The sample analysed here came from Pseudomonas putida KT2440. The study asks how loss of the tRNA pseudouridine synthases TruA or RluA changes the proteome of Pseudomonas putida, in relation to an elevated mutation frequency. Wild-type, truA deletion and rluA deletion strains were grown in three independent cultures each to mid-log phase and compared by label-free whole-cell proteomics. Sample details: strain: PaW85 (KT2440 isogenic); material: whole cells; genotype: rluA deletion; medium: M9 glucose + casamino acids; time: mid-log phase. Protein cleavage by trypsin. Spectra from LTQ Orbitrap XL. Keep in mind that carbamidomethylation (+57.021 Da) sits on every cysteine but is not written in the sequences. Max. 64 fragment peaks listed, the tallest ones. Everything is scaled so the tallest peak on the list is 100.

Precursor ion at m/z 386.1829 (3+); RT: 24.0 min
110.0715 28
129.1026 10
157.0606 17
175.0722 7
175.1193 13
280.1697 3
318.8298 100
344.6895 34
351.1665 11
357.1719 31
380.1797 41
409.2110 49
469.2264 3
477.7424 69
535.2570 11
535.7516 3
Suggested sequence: SDHEERVER 99%
Elemental formula: C45H73N17O19
Calculated monoisotopic mass: 1155.5269 Da
Matched intensity: 91%
Cleavages seen: 6 of 8
Protein's organism: Pseudomonas putida
Precursor neutral mass: 1155.527 Da
Identified fragments:
110.0715 28 imm. H
129.1026 10 ?
157.0606 17 ?
175.0722 7 a2
175.1193 13 y1
280.1697 3 y4^2
318.8298 100 y7^3
344.6895 34 y5^2
351.1665 11 ?
357.1719 31 y8^3
380.1797 41 p-H2O^3
409.2110 49 y6^2
469.2264 3 y7-NH3^2
477.7424 69 y7^2
535.2570 11 y8^2
535.7516 3 ?